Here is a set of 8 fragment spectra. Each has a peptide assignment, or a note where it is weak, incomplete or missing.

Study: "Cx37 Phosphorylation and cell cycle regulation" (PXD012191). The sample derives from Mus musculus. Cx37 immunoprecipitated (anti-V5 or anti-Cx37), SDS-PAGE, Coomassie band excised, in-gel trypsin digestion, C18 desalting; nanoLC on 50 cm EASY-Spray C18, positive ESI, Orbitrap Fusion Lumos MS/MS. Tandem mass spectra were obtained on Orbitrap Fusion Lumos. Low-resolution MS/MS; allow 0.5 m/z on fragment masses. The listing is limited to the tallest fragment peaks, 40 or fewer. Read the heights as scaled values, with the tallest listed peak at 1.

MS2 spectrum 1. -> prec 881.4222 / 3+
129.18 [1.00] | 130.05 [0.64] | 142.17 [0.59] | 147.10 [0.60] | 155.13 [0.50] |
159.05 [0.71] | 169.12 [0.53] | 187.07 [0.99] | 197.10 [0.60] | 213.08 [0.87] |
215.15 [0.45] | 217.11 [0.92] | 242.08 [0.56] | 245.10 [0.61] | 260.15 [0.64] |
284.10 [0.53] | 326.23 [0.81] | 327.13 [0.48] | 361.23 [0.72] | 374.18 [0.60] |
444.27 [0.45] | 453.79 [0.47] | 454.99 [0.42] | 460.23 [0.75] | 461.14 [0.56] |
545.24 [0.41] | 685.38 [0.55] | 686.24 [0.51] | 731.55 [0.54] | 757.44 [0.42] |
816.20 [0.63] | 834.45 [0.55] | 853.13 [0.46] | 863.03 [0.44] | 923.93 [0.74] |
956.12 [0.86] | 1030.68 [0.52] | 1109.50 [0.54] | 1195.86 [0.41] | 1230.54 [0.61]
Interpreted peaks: -
Candidates, best first: no confident match

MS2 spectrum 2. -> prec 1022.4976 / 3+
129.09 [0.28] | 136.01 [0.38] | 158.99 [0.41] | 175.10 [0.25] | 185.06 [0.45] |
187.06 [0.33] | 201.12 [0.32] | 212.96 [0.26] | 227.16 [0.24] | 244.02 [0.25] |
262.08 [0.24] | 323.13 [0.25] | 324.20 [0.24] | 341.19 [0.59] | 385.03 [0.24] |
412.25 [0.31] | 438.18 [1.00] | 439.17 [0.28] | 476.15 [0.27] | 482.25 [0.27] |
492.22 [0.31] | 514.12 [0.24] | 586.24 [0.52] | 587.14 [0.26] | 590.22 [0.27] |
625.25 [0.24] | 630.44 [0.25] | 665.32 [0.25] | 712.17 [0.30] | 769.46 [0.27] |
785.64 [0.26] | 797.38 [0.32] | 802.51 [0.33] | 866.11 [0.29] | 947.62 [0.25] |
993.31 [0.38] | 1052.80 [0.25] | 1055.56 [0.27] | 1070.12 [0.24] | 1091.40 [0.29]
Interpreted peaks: -
Candidates, best first: unidentified

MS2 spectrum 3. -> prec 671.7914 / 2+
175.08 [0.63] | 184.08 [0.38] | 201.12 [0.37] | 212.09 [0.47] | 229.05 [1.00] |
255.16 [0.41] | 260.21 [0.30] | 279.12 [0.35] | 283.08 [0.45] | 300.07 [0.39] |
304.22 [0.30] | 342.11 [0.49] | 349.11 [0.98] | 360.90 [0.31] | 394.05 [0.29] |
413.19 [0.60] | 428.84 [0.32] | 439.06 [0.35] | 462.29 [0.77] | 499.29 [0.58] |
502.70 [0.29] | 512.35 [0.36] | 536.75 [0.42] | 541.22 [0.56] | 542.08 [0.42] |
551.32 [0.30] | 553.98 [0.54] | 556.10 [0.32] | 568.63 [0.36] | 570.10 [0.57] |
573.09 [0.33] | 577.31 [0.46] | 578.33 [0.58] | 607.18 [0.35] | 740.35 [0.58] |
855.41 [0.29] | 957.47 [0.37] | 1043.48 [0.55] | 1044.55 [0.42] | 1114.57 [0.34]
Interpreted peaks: -
Candidates, best first: none found

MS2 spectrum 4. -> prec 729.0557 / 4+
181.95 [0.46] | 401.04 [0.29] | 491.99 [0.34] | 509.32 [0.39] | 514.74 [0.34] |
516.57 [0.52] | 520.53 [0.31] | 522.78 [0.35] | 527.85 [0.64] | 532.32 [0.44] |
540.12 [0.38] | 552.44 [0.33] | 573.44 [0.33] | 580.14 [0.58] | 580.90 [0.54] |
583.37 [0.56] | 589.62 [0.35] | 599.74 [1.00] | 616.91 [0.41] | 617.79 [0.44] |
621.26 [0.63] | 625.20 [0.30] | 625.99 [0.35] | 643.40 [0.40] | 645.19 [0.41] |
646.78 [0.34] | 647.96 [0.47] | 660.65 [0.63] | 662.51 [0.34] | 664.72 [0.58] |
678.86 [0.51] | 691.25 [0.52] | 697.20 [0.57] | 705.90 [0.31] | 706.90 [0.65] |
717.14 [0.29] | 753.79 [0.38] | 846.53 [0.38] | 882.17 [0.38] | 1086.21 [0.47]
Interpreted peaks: -
Candidates, best first: none found

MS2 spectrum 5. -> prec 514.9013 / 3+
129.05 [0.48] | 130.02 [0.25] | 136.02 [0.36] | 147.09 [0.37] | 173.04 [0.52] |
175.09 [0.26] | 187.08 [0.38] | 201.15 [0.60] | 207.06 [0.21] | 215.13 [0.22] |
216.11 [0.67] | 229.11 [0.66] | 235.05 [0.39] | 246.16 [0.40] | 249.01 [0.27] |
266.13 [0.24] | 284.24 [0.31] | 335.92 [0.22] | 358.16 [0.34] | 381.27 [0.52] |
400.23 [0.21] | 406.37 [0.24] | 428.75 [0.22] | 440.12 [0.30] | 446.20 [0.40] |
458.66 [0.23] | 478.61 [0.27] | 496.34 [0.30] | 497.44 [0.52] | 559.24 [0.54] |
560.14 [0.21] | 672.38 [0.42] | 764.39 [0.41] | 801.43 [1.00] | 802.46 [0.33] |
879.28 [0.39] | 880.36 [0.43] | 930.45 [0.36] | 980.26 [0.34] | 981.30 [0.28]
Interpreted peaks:
y1 147.09
y9³⁺ 381.27
b2 235.05
b9²⁺ 559.24
y1-H2O 129.05
y2-H3PO4 216.11
a2 207.06
Candidates, best first:
* SFS[+79.9663]LEEKSKIS[+79.9663]K [tentative]
* SFS[+79.9663]LEEKS[+79.9663]KISK [speculative]
* S[+79.9663]FSLEEKSKIS[+79.9663]K [speculative]

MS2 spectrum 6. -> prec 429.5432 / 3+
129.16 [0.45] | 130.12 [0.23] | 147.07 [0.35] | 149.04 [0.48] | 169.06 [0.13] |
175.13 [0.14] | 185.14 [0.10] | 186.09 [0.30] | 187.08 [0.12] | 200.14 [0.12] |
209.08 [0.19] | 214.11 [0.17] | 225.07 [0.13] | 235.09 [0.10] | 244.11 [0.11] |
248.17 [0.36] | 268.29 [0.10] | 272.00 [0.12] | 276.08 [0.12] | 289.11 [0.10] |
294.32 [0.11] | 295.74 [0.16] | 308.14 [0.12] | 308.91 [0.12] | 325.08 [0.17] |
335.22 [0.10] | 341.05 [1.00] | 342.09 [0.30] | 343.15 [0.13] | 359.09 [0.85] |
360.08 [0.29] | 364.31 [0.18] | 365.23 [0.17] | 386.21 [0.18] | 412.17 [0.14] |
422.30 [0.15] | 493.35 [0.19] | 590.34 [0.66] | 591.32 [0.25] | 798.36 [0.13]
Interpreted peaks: -
Candidates, best first: unknown

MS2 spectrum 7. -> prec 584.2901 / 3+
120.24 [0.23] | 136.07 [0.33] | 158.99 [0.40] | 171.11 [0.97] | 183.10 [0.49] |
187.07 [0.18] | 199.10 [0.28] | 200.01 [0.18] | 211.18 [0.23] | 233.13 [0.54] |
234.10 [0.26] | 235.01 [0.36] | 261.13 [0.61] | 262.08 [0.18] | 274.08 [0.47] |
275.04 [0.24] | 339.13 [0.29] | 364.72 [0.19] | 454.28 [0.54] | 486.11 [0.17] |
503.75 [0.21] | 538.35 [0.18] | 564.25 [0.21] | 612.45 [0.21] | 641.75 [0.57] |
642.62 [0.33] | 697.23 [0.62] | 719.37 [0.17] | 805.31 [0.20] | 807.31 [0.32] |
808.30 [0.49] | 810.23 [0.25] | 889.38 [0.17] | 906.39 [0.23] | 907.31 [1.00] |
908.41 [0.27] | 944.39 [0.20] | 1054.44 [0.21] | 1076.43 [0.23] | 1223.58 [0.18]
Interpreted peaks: -
Candidates, best first: no peptide assigned

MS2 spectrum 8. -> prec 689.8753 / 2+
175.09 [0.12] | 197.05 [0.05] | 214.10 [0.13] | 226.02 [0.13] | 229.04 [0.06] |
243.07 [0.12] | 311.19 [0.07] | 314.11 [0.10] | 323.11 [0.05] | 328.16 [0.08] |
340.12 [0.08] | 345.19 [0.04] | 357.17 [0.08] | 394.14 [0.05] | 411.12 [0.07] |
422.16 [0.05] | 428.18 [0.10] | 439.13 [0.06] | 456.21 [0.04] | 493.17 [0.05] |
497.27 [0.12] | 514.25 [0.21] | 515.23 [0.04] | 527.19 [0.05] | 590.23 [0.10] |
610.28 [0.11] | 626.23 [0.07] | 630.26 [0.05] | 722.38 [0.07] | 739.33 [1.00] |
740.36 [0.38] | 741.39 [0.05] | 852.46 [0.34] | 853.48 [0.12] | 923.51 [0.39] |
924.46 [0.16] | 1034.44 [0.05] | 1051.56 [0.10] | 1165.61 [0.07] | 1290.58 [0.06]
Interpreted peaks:
y1 175.09
b2 229.04
b3 357.17
b4 428.18
b6²⁺ 328.16
y4-H3PO4 527.19
y5-H3PO4 626.23
y5-H3PO4²⁺ 314.11
b3-NH3 340.12
b4-NH3 411.12
Candidates, best first:
* MPKALNVRIT[+79.9663]R [firm]
Cleavages seen: 5 of 10 | Residues the ladder does not order: M1-P2, L5-N6, V7-T10